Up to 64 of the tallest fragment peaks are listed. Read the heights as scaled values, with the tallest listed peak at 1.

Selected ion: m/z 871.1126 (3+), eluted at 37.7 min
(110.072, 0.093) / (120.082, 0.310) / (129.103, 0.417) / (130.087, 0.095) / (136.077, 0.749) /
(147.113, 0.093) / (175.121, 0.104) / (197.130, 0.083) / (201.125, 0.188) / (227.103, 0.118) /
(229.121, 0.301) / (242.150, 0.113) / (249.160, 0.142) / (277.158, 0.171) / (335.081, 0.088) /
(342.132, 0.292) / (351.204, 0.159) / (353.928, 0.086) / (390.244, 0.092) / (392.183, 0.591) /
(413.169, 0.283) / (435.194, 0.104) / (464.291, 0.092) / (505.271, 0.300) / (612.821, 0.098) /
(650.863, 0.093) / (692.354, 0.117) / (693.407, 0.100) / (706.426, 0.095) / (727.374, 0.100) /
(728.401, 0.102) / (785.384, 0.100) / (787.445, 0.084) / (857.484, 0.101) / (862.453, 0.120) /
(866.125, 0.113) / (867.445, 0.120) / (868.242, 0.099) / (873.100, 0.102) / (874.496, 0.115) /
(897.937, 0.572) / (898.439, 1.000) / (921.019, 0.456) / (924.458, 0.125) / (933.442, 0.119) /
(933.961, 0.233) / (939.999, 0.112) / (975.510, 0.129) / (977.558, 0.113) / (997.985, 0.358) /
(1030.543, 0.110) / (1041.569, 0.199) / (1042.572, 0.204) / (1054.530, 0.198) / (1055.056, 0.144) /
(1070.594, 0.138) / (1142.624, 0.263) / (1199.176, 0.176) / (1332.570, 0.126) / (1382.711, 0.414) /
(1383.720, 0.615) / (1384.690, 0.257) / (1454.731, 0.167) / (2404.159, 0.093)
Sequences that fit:
* DLYLLGAAPEDAPDEPTHLELGFK: 99%
Chemical formula: C119H179N27O39; Share of listed intensity explained: 60%; Cleavages seen: 12 of 23; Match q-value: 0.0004; Protein: Argininosuccinate synthase (argG, A0A8S0VW08); Location: 199-222
Labelled peaks: 110.072 [immonium H] | 120.082 [immonium F] | 129.103 [y1-H2O] | 130.087 [y1-NH3] | 136.077 [immonium Y] | 147.113 [y1] | 201.125 [a2] | 229.121 [b2] | 242.150 [internal LGA] | 277.158 [y2-NH3] | 342.132 [internal PED] | 351.204 [y3] | 390.244 [internal LYL] | 392.183 [b3] | 413.169 [internal APED] | 464.291 [y4] | 505.271 [b4] | 706.426 [y6] | 727.374 [y13(2+)] | 728.401 [b7-H2O] | 897.937 [y16(2+)] | 898.439 [y16(2+)+i] | 924.458 [y17-H2O(2+)] | 933.442 [y17(2+)] | 1041.569 [y9] | 1042.572 [y9+i] | 1382.711 [y12] | 1383.720 [y12+i]

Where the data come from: Source species: Acididesulfobacillus acetoxydans. Sample conditions: strain: DSM 29876; material: cells; medium: anoxic basal medium with glycerol and yeast extract; time: mid-exponential phase; treatment: nitrate as electron acceptor (20 mM nitrate). The protease used was trypsin. Run on Orbitrap Exploris 480, fragmented with HCD.